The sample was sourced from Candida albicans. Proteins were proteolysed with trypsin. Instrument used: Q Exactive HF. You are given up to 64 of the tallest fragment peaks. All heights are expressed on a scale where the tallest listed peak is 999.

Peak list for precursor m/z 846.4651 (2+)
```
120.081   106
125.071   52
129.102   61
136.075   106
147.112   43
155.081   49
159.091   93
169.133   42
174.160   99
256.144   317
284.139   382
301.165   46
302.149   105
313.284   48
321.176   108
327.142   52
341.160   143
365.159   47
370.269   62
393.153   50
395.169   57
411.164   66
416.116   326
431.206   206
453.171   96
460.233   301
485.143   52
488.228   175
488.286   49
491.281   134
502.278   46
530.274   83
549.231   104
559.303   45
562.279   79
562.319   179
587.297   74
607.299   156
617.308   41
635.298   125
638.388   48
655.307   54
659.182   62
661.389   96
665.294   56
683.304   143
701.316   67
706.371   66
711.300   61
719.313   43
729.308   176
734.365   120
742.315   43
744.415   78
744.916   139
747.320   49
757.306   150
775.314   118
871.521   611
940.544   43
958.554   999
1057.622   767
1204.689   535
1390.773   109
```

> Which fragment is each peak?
[(147.112, "y1 +K"), (321.176, "y3 +SS"), (491.281, "y5 +GL"), (562.319, "y6 +A"), (661.389, "y7 +V"), (871.521, "y9 +PI"), (958.554, "y10 +S"), (1057.622, "y11 +V"), (1204.689, "y12 +F"), (1390.773, "y13 +W"), (744.415, "y14²⁺ +P"), (302.149, "b3 +FGP"), (488.228, "b4 +W"), (635.298, "b5 +F"), (734.365, "b6 +V"), (129.102, "y1-H2O"), (940.544, "y10-H2O"), (284.139, "b3-H2O"), (460.233, "a4"), (607.299, "a5"), (706.371, "a6"), (155.081, "internal GP"), (341.160, "internal GPW"), (431.206, "internal PWF"), (530.274, "internal PWFV"), (617.308, "internal PWFVS"), (120.081, "Imm-F"), (159.091, "Imm-W"), (744.916, "y14²⁺ 13C")]

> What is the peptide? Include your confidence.
- FGPWFVSPIVAGLSSK	99%

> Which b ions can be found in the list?
b3, b4, b5 and b6.